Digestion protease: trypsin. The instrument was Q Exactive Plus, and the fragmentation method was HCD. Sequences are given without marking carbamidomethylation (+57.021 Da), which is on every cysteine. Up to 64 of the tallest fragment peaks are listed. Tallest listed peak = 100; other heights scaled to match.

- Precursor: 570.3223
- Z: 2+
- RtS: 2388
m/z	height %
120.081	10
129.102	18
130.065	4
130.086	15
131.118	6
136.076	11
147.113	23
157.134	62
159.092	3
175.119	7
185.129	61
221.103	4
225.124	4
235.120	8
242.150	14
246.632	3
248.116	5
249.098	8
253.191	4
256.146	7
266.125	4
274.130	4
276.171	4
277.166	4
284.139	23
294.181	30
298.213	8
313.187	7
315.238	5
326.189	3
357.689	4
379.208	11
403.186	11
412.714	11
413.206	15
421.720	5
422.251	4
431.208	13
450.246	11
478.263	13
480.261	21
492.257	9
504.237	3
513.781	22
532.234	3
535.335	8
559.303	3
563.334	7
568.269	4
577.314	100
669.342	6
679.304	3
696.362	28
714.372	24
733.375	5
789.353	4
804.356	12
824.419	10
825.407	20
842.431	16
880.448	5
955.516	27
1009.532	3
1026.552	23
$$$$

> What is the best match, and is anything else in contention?
IAIQHPWFK (high)

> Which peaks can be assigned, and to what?
120.081 (immonium F), 129.102 (y1-H2O), 130.086 (y1-NH3), 147.113 (y1), 157.134 (a2), 159.092 (immonium W), 185.129 (b2), 235.120 (internal-HP), 242.150 (internal-IQ), 256.146 (internal-PW-CO), 266.125 (internal-QH), 276.171 (y2-H2O), 284.139 (internal-PW), 294.181 (y2), 298.213 (b3), 313.187 (internal-AIQ), 357.689 (y5++), 379.208 (internal-IQH), 413.206 (y6-NH3++), 421.720 (y6++), 431.208 (internal-PWF), 450.246 (internal-AIQH), 478.263 (y7++), 480.261 (y3), 513.781 (y8++), 535.335 (a5), 559.303 (y4-H2O), 563.334 (b5), 568.269 (internal-HPWF), 577.314 (y4), 714.372 (y5), 825.407 (y6-NH3), 842.431 (y6), 955.516 (y7), 1009.532 (y8-NH3), 1026.552 (y8)

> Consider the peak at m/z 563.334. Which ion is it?
The signal at m/z 563.334 corresponds to b5, namely the first 5 residues (IAIQH), charge 1+.

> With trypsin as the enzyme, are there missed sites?
None.